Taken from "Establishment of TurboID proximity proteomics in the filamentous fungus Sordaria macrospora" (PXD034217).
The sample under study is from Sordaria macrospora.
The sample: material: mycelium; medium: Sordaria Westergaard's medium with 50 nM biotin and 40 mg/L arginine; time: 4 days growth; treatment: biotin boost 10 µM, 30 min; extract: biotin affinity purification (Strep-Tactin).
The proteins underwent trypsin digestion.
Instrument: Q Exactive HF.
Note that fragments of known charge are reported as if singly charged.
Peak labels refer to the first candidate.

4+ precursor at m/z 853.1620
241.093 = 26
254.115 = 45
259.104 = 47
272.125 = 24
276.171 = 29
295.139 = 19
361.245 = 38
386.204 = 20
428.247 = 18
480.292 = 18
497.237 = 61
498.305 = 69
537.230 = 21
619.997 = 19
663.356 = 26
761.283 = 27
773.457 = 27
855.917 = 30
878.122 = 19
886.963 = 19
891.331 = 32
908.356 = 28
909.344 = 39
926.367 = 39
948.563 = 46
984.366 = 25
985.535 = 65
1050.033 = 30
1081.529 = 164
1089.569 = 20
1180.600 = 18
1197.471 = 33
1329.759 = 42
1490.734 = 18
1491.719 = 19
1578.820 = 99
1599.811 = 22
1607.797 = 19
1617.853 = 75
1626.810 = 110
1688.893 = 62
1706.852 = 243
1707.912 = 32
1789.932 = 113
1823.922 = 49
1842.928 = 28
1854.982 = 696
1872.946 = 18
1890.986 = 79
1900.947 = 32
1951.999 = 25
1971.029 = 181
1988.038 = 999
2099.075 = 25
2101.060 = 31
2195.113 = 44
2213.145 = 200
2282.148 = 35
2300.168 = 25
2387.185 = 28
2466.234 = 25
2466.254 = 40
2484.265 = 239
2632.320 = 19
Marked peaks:
361.245	y3 +TIK
498.305	y4 +H
948.563	y8
1329.759	y11 +PFH
1617.853	y14 +SNS
1688.893	y15 +A
1789.932	y16 +T
1890.986	y17 +T
1988.038	y18 +P
663.356	y18 3+
2213.145	y20 +PQ
2300.168	y21 +S
2387.185	y22 +S
2484.265	y23 +P
259.104	b3 +GNS
926.367	b10
1197.471	b13 +PSS
480.292	y4-H2O
886.963	y16-NH3 2+
1971.029	y18-NH3
2099.075	y19-NH3
1050.033	y19-NH3 2+
2195.113	y20-H2O
2282.148	y21-H2O
2466.254	y23-H2O
241.093	b3-H2O
761.283	b9-H2O
908.356	b10-H2O
909.344	b10-NH3
254.115	internal-PSS-H2O
272.125	internal-PSS
497.237	internal-PSSPQ
Peptide call: GNSMSSGSAFPSSPQPTTASNSPFHHTLVHTIK
Certainty: 90%
Calculated monoisotopic mass: 3408.6157 Da | Intensity explained: 58% | From protein: PRO11 (pro11, A0A8S8ZGG8) | Residues: 611-643 | Taxon: Sordaria macrospora | Residues whose order the peaks leave open: G1-S3, M4-F10, P14-Q15, S20-S22, P23-H25, H26-V29, T31-K33